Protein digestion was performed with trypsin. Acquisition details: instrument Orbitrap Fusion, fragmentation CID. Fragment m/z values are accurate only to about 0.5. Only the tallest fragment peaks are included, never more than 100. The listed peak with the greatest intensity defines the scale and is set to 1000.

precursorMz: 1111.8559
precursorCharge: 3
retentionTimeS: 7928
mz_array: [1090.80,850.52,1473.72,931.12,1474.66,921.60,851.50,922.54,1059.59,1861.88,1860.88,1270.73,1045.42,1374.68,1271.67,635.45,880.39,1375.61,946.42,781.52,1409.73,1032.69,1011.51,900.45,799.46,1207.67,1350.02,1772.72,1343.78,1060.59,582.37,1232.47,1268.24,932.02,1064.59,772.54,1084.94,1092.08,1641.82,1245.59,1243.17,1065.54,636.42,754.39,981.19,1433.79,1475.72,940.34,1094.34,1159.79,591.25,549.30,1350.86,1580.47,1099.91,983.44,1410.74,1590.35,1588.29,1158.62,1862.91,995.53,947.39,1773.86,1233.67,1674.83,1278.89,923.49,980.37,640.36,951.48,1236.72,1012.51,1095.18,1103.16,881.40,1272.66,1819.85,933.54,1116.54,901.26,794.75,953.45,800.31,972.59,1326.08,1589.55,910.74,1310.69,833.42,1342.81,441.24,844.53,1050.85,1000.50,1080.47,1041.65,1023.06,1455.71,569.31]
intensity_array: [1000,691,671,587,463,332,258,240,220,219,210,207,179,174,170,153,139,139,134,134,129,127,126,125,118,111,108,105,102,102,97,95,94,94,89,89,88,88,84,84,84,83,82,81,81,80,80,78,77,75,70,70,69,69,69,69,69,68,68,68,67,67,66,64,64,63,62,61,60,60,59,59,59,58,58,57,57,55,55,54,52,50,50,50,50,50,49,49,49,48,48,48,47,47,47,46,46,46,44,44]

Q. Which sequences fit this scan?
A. [+304.2071]-SYEDM[+15.9949]IGEEVPSDQYYWAPLAQHER (0.99)

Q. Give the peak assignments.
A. 441.24 y3, 569.31 y4, 640.36 y5, 850.52 y7, 921.60 y8, 1270.73 y10, 1433.79 y11, 1860.88 y15, 931.12 y15²⁺, 1045.42 y17²⁺, 1268.24 y21²⁺, 799.46 b4, 946.42 b5, 1059.59 b6, 1116.54 b7, 1245.59 b8, 1374.68 b9, 1473.72 b10, 1772.72 b13, 1032.69 b15²⁺, 1580.47 b24²⁺, 772.54 y12-H2O²⁺, 1041.65 b6-H2O, 1455.71 b10-H2O, 781.52 y12²⁺ or b4-H2O, 800.31 b4 iso1, 851.50 y7 iso1, 922.54 y8 iso1, 947.39 b5 iso1, 1060.59 b6 iso1, 1271.67 y10 iso1, 1375.61 b9 iso1, 1474.66 b10 iso1, 1773.86 b13 iso1, 1861.88 y15 iso1